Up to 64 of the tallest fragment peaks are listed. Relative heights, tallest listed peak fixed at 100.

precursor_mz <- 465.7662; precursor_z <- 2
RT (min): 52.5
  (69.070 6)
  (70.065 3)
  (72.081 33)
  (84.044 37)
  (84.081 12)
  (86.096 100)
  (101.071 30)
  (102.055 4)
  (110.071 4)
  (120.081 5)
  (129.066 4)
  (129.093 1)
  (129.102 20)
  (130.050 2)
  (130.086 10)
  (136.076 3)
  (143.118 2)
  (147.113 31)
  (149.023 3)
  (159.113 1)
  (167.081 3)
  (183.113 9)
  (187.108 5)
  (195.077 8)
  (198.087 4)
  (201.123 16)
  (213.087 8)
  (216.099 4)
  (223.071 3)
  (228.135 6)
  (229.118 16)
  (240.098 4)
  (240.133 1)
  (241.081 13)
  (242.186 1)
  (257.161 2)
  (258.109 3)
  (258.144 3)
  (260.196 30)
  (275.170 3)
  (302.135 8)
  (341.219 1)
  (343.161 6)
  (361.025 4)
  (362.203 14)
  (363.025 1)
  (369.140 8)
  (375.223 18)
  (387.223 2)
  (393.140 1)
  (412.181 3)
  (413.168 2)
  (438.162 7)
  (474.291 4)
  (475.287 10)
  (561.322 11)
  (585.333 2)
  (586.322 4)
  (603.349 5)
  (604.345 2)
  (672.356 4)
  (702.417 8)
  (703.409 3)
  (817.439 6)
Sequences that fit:
* IDVQISQK, 99%
Chemical formula: C40H71N11O14
Precursor error: -0.4 ppm
Bond coverage: 7 of 7
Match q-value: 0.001
Residues the ladder does not order: none
Matched peaks: 147.113 (y1); 275.170 (y2); 362.203 (y3); 475.287 (y4); 603.349 (y5); 702.417 (y6); 817.439 (y7); 229.118 (b2); 129.102 (y1-H2O); 130.086 (y1-NH3); 257.161 (y2-H2O); 258.144 (y2-NH3); 585.333 (y5-H2O); 586.322 (y5-NH3); 201.123 (a2); 198.087 (internal SQ-H2O); 216.099 (internal SQ); 228.135 (internal VQ); 341.219 (internal VQI); 343.161 (internal DVQ); 72.081 (Imm-V); 84.044 (Imm-Q-NH3); 84.081 (Imm-K-NH3); 86.096 (Imm-L/I); 101.071 (Imm-Q)

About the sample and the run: Experimental condition: organism: Helicobacter pylori. Protein cleavage by trypsin.